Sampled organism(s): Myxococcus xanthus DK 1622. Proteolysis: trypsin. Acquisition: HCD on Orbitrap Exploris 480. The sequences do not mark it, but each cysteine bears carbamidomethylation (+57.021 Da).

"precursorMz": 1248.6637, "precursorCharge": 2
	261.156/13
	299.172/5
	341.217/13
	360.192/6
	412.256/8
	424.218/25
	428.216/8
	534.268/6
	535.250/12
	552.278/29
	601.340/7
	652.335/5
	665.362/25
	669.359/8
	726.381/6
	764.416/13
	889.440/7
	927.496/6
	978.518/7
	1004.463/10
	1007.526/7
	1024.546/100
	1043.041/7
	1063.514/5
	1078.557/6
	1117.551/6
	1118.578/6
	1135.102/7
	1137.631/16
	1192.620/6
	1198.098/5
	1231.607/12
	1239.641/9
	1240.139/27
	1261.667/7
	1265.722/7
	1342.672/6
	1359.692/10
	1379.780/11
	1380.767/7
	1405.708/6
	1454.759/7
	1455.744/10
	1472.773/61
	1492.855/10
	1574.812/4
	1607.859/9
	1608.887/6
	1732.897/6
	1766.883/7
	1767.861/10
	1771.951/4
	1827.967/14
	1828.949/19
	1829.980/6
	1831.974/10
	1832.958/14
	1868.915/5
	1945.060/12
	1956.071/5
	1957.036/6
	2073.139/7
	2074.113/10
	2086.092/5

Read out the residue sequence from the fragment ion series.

Precursor at m/z 1248.6637 and 2+, hence neutral mass 2495.313 Da.

y series, read from the C-terminus, beginning at water plus a proton (19.018):
y2 261.156: +242.138 = a gap that fits E + L/I, or K + N (order open)
y3 424.218: +163.062 = Y
y4 552.278: +128.060 = Q
y5 665.362: +113.084 = L/I
y7 927.496: +262.134 = a gap that fits V + Y (order open)
y8 1024.546: +97.050 = P
y9 1137.631: +113.085 = L/I
y10 1265.722: +128.091 = K
y11 1379.780: +114.058 = N
y12 1492.855: +113.075 = L/I
y(n) 1827.967: +335.112 = an unassigned stretch
Last y ion to whole peptide (MH+): 668.35 = an unassigned stretch

b series, read from the N-terminus, starting from a proton (1.007):
b(n) 341.217: +340.210 = an unassigned stretch
b(n) 412.256: +71.039 = A
b(n) 669.359: +257.103 = a gap that fits A + W, or C(+57.02) + P, or E + Q (order open)
b(n) 726.381: +57.022 = G
b(n) 889.440: +163.059 = Y
b(n) 1004.463: +115.023 = D
b(n) 1117.551: +113.088 = L/I
b(n) 1231.607: +114.056 = N
b(n) 1359.692: +128.085 = K
b(n) 1472.773: +113.081 = L/I
b(n) 1732.897: +260.124 = a gap that fits L/I + M(+15.99), or P + Y (order open)
b(n) 1831.974: +99.077 = V
b(n) 1945.060: +113.086 = L/I

b 1732.897 plus y 927.496 differs from the neutral mass plus two protons by 163.07 = Y

These singly charged ions give only part of the sequence: <gap 340.210>A<gap 257.103>GYDLNKLPYVLQY<gap 242.138>. I and L are not distinguished.

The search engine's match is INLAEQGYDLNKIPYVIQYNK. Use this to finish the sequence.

INL weighs 340.211, for the gap of 340.210.
EQ weighs 257.101, for the gap of 257.103.
NK weighs 242.138, for the gap of 242.138.
Total: 2495.306 Da calculated, 2495.313 Da from the precursor.

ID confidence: very high, 99%
Identified fragments:
mz,ion
1024.546,y8
1472.773,b13
552.278,y4
1240.139,precursor-NH3^2+
665.362,y5
424.218,y3
1137.631,y9
1827.967,y15
261.156,y2
341.217,b3
1231.607,b11
535.250,y4-NH3
1945.060,b17
1379.780,y11
1831.974,b16
1455.744,b13-NH3
1359.692,b12
1492.855,y12
1004.463,b9
1607.859,y13
1239.641,precursor-H2O^2+
428.216,internal-NLAE
669.359,b6
412.256,b4
1454.759,b13-H2O
2073.139,b18
1265.722,y10
1007.526,y8-NH3
889.440,b8
978.518,y16^2+
1135.102,y19^2+
1043.041,y17^2+
601.340,internal-PYVIQ
1118.578,b19^2+
1117.551,b10
1732.897,b15
534.268,y4-H2O
726.381,b7
1078.557,y18^2+
1342.672,b12-NH3
360.192,internal-PYV
927.496,y7
299.172,internal-NLA
652.335,b6-NH3